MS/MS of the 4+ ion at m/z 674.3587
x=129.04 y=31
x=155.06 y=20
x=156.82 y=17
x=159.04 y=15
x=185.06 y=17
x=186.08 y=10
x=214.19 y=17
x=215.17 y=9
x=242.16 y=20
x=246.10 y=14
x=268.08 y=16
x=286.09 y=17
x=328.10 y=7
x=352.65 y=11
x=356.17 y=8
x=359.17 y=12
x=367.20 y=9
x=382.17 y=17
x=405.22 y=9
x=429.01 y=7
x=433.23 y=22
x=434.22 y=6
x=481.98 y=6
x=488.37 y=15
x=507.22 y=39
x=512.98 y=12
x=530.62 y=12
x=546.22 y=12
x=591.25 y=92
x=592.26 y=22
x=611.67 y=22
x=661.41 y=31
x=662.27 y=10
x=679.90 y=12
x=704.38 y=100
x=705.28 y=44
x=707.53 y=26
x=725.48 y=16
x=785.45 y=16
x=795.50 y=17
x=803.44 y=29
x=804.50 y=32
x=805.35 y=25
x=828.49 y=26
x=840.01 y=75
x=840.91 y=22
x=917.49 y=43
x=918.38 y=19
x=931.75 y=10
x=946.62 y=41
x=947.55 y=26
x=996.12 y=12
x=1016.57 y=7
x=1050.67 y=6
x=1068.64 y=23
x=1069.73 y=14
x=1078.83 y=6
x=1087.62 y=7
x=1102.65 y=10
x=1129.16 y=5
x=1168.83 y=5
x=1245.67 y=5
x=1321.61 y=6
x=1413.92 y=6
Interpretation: LKEKLEDPDPGVQSAAVNVICELAR
Reliability: 99%
Modified residues: none
Molecular formula: C116H196N32O39S
Theoretical neutral mass: 2693.4058 Da
Precursor error: -0.0 ppm
Share of listed intensity explained: 62%
Bond coverage: 15 of 24
Source protein: AP-3 complex subunit delta-1 (Ap3d1, O54774)
Peak identities:
x=129.04 y=31 [unknown]
x=155.06 y=20 [unknown]
x=156.82 y=17 [unknown]
x=159.04 y=15 [unknown]
x=185.06 y=17 [unknown]
x=186.08 y=10 [unknown]
x=214.19 y=17 [a2]
x=215.17 y=9 [unknown]
x=242.16 y=20 [b2]
x=246.10 y=14 [y2]
x=268.08 y=16 [unknown]
x=286.09 y=17 [unknown]
x=328.10 y=7 [unknown]
x=352.65 y=11 [y6^2+]
x=356.17 y=8 [unknown]
x=359.17 y=12 [y3]
x=367.20 y=9 [unknown]
x=382.17 y=17 [unknown]
x=405.22 y=9 [unknown]
x=429.01 y=7 [b7^2+]
x=433.23 y=22 [unknown]
x=434.22 y=6 [unknown]
x=481.98 y=6 [unknown]
x=488.37 y=15 [y4]
x=507.22 y=39 [unknown]
x=512.98 y=12 [b14^3+]
x=530.62 y=12 [unknown]
x=546.22 y=12 [unknown]
x=591.25 y=92 [y5]
x=592.26 y=22 [y5 M+1]
x=611.67 y=22 [unknown]
x=661.41 y=31 [b12^2+]
x=662.27 y=10 [unknown]
x=679.90 y=12 [unknown]
x=704.38 y=100 [y6]
x=705.28 y=44 [y6 M+1]
x=707.53 y=26 [unknown]
x=725.48 y=16 [b13^2+]
x=785.45 y=16 [y7-18]
x=795.50 y=17 [b15-18^2+]
x=803.44 y=29 [y7]
x=804.50 y=32 [b15^2+]
x=805.35 y=25 [unknown]
x=828.49 y=26 [a7]
x=840.01 y=75 [b16^2+]
x=840.91 y=22 [unknown]
x=917.49 y=43 [y8]
x=918.38 y=19 [y8 M+1]
x=931.75 y=10 [unknown]
x=946.62 y=41 [b18^2+]
x=947.55 y=26 [unknown]
x=996.12 y=12 [b19^2+]
x=1016.57 y=7 [y9]
x=1050.67 y=6 [b9-18]
x=1068.64 y=23 [b9]
x=1069.73 y=14 [b9 M+1]
x=1078.83 y=6 [unknown]
x=1087.62 y=7 [y10]
x=1102.65 y=10 [unknown]
x=1129.16 y=5 [unknown]
x=1168.83 y=5 [b22^2+]
x=1245.67 y=5 [y12]
x=1321.61 y=6 [b12]
x=1413.92 y=6 [unknown]

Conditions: Biological source: Mus musculus. Sample conditions: strain: Swiss; material: brain synaptic membrane fraction; time: postnatal day 15. Proteins were subjected to digestion with trypsin. These are HCD spectra acquired on Orbitrap Fusion. Expect fragment mass errors of up to 0.5 m/z.